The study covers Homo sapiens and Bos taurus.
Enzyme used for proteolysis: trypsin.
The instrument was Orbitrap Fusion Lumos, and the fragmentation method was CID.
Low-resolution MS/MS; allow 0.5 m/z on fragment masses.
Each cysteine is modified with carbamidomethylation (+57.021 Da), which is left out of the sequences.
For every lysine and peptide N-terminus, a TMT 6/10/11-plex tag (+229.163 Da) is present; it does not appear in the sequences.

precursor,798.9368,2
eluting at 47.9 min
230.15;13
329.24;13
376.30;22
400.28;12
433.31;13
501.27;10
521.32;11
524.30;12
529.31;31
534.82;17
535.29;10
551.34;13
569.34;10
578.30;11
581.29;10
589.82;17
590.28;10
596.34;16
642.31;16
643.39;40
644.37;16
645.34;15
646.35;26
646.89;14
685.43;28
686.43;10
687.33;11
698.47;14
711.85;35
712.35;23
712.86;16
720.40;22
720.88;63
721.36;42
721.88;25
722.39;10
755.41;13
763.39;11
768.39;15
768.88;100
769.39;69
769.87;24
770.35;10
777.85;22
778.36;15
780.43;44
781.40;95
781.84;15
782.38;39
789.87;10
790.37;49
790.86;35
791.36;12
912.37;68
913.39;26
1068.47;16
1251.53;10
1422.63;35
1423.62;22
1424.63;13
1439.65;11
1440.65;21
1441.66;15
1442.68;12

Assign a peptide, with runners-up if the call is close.
VAERPQHMLMR, 0.99

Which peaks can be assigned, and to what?
m/z 329.24: b1
m/z 400.28: b2
m/z 501.27: a3
m/z 529.31: b3
m/z 534.82: y8++
m/z 685.43: b4
m/z 686.43: b4 isotope
m/z 687.33: y5
m/z 711.85: b10++
m/z 789.87: precursor-H2O++
m/z 790.86: precursor-NH3++
m/z 912.37: y7
m/z 913.39: y7 isotope
m/z 1068.47: y8
m/z 1251.53: y10-NH3
m/z 1422.63: b10
m/z 1423.62: b10 isotope

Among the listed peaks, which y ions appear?
y5, y7 and y8.